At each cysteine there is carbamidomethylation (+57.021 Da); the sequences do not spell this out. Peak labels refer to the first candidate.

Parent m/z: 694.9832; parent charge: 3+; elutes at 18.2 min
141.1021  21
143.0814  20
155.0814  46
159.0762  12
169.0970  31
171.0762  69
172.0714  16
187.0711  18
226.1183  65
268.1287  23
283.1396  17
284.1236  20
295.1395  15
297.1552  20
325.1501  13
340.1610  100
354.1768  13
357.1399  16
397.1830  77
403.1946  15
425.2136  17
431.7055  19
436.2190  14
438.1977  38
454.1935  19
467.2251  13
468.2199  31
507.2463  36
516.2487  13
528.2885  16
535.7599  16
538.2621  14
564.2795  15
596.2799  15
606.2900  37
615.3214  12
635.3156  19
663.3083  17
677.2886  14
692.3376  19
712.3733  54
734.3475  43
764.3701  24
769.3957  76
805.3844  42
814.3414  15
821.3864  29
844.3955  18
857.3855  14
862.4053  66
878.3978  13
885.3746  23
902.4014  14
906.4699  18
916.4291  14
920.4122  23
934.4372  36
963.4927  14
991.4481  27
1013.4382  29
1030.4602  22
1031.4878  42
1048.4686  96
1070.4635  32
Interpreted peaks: 528.2885 [y6] | 615.3214 [y7] | 712.3733 [y8] | 769.3957 [y9] | 916.4291 [y10] | 507.2463 [y11²⁺] | 535.7599 [y12²⁺] | 172.0714 [b1] | 814.3414 [b8] | 885.3746 [b9] | 1013.4382 [b10] | 1070.4635 [b11] | 677.2886 [b14-H2O²⁺] | 857.3855 [a9] | 226.1183 [int GPA] | 283.1396 [int QGP] | 297.1552 [int PAGA] | 354.1768 [int AQGP] | 467.2251 [int PSGPAG]
Ranking:
#1 [Carbamyl]-QGDRGEAGAQGPM[Oxidation]GPSGPAGAR	long shot
Neutral mass: 2081.928 Da

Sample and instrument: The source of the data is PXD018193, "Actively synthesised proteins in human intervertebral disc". The sample is from Homo sapiens. The sample: material: annulus fibrosus; treatment: ex vivo explant culture with heavy arginine and lysine in hypoxia (1% oxygen); time: 7 days; medium: arginine- and lysine-free alpha-MEM with 10% dialysed FBS, Arg6 and Lys4. Protein digestion was performed with trypsin. The instrument in this experiment was Orbitrap Fusion Lumos; ions were fragmented by HCD.